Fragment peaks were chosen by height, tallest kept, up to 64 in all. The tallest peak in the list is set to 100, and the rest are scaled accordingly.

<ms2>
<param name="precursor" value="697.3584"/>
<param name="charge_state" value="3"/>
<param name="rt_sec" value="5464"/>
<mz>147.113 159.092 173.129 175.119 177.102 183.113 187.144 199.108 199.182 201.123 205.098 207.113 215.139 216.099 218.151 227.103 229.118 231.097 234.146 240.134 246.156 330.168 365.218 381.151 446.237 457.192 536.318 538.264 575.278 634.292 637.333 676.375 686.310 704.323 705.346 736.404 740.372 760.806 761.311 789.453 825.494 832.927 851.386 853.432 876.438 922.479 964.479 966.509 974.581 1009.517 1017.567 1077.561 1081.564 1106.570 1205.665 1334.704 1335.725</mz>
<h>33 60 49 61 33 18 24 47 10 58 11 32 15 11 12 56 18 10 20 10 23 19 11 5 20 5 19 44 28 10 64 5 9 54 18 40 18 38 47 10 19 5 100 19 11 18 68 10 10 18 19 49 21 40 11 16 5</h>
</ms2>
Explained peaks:
y1 +R 175.119
y2 +A 246.156
y4 +AE 446.237
y5 +E 575.278
y6 +E 704.323
y7 +F 851.386
y8 +L 964.479
y9 +L 1077.561
y10 +K 1205.665
y11 +E 1334.704
b2 +LS 201.123
y6-H2O 686.310
b2-H2O 183.113
a2 173.129
internal TEV 330.168
internal PETE 457.192
Suggested sequence: LSPETEVEKLLFEEAEAR (prob. 0.99)
Chemical formula: C92H148N22O33 | Share of listed intensity explained: 39% | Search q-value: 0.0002 | Precursor neutral mass: 2089.053 Da

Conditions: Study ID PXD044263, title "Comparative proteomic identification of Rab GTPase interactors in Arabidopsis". The biological source of the sample is Arabidopsis thaliana. Conditions of this sample: strain: Col-0; material: roots; treatment: naphthyl acetic acid; dose: 5 µM; time: 3 days after treatment (17 days growth); medium: 0.3x Murashige and Skoog, 1% sucrose, liquid; extract: anti-GFP co-immunoprecipitation of crosslinked microsomes. The proteins underwent trypsin digestion. Spectra were acquired on Q Exactive.